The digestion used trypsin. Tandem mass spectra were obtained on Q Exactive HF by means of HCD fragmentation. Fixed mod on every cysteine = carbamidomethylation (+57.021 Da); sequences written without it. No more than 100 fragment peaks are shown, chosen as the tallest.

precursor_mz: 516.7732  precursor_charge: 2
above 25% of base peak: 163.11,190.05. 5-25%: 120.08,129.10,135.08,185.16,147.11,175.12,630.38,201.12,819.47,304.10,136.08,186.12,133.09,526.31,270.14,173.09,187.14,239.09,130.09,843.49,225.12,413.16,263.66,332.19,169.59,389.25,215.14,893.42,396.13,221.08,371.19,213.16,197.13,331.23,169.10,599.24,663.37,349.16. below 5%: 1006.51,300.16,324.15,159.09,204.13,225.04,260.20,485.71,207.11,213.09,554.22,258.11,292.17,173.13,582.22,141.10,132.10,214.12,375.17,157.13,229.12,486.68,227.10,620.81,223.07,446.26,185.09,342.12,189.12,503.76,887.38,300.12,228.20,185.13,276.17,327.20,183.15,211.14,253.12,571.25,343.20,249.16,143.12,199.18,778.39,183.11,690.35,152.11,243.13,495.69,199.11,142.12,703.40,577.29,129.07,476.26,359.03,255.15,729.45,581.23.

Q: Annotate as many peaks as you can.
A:
y1-H2O: 129.10
y1-NH3: 130.09
y1: 147.11
b1: 190.05
y2: 260.20
b2: 304.10
y3: 331.23
a3: 375.17
y4: 446.26
y6: 630.38
y7: 729.45
y8: 843.49

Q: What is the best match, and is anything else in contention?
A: (ac)-M(ox)NVLADALK (90%)

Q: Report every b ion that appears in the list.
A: b1 and b2.

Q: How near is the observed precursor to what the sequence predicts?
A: Taking 516.7733 as the calculated m/z, the error equals -0.3 ppm.